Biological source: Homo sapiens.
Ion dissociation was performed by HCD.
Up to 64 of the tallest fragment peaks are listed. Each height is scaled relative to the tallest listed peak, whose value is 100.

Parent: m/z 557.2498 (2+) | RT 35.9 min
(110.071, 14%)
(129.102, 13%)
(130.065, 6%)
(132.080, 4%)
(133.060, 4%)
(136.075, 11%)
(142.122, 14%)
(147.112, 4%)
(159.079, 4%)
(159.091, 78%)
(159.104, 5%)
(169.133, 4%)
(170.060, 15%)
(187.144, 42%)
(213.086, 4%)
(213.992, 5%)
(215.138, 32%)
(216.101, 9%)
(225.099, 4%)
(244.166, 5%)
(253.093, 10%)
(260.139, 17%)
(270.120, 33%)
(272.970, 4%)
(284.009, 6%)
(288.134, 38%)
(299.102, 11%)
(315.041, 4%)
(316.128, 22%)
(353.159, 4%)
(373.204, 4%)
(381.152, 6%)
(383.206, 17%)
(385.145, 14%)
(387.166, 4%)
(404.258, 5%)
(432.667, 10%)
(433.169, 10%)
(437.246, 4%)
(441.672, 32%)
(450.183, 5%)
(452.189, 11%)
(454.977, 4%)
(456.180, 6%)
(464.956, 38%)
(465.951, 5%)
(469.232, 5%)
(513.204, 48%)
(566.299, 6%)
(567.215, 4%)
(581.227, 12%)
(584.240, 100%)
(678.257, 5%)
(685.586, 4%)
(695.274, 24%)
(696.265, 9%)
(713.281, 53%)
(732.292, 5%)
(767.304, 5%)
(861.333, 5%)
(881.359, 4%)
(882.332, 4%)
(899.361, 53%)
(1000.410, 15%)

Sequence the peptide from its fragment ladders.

Since the precursor at m/z 557.2498 has charge 2+, its neutral mass is 1112.485 Da.

The y ladder begins at 19.018 (water plus a proton) and is read from the C-terminus:
y1 133.060: +114.042 = N
y2 270.120: +137.060 = H
y3 385.145: +115.025 = D
y4 456.180: +71.035 = A
y5 513.204: +57.024 = G
y6 584.240: +71.036 = A
y7 713.281: +129.041 = E
y8 899.361: +186.080 = W
y9 1000.410: +101.049 = T
From the last y ion up to MH+: 113.08 = L/I

The peptide assignment is LTWEAGADHN, for which the calculated mass is 1112.489 Da. The steps do not tell L from I, so the letters chosen there are not shown by the ladders.

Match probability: 99%
Annotation:
110.07	H immonium
133.06	y1
159.09	W immonium
187.14	a2
215.14	b2
253.09	y2-NH3
260.14	internal TW-CO
270.12	y2
288.13	internal TW
316.13	internal WE
381.15	internal GADH
383.21	b3-H2O
385.15	y3
387.17	internal WEA
441.67	y8-NH3++
450.18	y8++
456.18	y4
513.20	y5
567.22	y6-NH3
584.24	y6
695.27	y7-H2O
713.28	y7
882.33	y8-NH3
899.36	y8
1000.41	y9